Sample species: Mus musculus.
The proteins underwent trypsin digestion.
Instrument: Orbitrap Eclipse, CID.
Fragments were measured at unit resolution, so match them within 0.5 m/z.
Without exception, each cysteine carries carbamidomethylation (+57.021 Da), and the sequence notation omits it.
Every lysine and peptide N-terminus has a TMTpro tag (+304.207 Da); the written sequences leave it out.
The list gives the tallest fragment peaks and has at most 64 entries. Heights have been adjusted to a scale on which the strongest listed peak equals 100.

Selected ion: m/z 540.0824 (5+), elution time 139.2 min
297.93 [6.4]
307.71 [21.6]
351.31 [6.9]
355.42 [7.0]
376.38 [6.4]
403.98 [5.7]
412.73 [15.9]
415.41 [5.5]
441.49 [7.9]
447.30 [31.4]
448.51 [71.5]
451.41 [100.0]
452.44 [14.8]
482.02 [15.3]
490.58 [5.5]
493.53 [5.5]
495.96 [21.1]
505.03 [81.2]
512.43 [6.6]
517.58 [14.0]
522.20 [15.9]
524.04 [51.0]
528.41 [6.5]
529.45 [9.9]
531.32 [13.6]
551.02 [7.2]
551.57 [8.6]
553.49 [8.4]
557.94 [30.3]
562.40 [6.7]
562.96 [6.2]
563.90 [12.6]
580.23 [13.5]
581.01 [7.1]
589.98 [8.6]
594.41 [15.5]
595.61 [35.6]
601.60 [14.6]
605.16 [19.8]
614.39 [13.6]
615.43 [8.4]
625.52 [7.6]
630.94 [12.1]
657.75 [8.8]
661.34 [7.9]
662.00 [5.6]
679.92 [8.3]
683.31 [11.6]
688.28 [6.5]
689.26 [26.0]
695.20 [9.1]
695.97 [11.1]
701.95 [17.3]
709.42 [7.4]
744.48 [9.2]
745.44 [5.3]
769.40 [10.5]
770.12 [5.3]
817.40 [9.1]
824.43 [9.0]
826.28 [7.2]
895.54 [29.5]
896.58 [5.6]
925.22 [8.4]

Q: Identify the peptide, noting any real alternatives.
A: AAFDDAIAELDTLSEESYK
Confidence: 0.99
Close rivals: none in contention

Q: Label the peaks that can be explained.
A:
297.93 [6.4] [unknown]
307.71 [21.6] [y2²⁺]
351.31 [6.9] [y3²⁺]
355.42 [7.0] [unknown]
376.38 [6.4] [b1]
403.98 [5.7] [unknown]
412.73 [15.9] [unknown]
415.41 [5.5] [unknown]
441.49 [7.9] [unknown]
447.30 [31.4] [b2]
448.51 [71.5] [b6²⁺]
451.41 [100.0] [y1]
452.44 [14.8] [y1 iso1]
482.02 [15.3] [unknown]
490.58 [5.5] [unknown]
493.53 [5.5] [unknown]
495.96 [21.1] [unknown]
505.03 [81.2] [b7²⁺]
512.43 [6.6] [unknown]
517.58 [14.0] [unknown]
522.20 [15.9] [unknown]
524.04 [51.0] [y6²⁺]
528.41 [6.5] [unknown]
529.45 [9.9] [unknown]
531.32 [13.6] [unknown]
551.02 [7.2] [unknown]
551.57 [8.6] [unknown]
553.49 [8.4] [unknown]
557.94 [30.3] [unknown]
562.40 [6.7] [unknown]
562.96 [6.2] [unknown]
563.90 [12.6] [unknown]
580.23 [13.5] [unknown]
581.01 [7.1] [unknown]
589.98 [8.6] [unknown]
594.41 [15.5] [b3]
595.61 [35.6] [unknown]
601.60 [14.6] [unknown]
605.16 [19.8] [b9²⁺]
614.39 [13.6] [y2]
615.43 [8.4] [unknown]
625.52 [7.6] [unknown]
630.94 [12.1] [y8²⁺]
657.75 [8.8] [unknown]
661.34 [7.9] [b10²⁺]
662.00 [5.6] [unknown]
679.92 [8.3] [unknown]
683.31 [11.6] [unknown]
688.28 [6.5] [unknown]
689.26 [26.0] [unknown]
695.20 [9.1] [unknown]
695.97 [11.1] [unknown]
701.95 [17.3] [unknown]
709.42 [7.4] [b4]
744.48 [9.2] [unknown]
745.44 [5.3] [unknown]
769.40 [10.5] [b12²⁺]
770.12 [5.3] [unknown]
817.40 [9.1] [unknown]
824.43 [9.0] [b5]
826.28 [7.2] [unknown]
895.54 [29.5] [b6]
896.58 [5.6] [b6 iso1]
925.22 [8.4] [b15-H2O²⁺]

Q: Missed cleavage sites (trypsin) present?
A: No, none.

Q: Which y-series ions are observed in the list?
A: y1, y2, y3, y6 and y8.

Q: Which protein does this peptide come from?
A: 14-3-3 protein epsilon (Ywhae, P62259), residues 197 to 215.